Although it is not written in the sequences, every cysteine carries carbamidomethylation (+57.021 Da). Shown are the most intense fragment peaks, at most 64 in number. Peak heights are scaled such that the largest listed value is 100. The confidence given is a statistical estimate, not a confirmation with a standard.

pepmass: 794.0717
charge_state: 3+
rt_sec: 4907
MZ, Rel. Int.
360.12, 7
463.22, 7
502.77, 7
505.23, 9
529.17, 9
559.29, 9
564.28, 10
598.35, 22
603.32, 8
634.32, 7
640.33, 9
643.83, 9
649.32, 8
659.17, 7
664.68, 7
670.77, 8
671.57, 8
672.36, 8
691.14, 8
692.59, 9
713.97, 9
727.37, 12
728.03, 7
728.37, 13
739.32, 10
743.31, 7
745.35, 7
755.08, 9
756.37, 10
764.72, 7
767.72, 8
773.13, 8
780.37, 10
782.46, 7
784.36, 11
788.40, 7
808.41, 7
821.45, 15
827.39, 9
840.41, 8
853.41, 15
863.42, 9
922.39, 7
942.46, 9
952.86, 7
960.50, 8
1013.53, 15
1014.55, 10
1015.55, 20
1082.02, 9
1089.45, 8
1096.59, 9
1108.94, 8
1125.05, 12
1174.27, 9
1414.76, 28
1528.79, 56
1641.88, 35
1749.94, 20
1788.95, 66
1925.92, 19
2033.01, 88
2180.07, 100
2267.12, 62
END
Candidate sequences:
#1 LSFDEFLNCLKPGFNPPEKK: secure
PTMs: only the fixed ones; Chemical formula: C110H166N26O31S; Calculated mass: 2379.1933 Da; Precursor error: -0.0 ppm; Explained intensity: 56%; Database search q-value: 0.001; Neutral mass: 2379.193 Da
Labelled peaks: y5 598.35, y9 1013.53, y12 1414.76, y13 1528.79, y14 1641.88, y14^2+ 821.45, y15 1788.95, y17 2033.01, y18 2180.07, y19 2267.12, b4 463.22, b6 739.32, y13-NH3^2+ 756.37, y18-NH3^2+ 1082.02, y19-H2O^2+ 1125.05, prec-NH3^3+ 788.40, DEFL internal 505.23

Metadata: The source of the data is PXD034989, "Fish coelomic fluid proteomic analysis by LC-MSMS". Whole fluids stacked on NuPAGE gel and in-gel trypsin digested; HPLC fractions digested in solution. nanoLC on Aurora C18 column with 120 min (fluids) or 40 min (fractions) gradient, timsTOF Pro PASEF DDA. Protein cleavage by trypsin. Acquired on timsTOF Pro.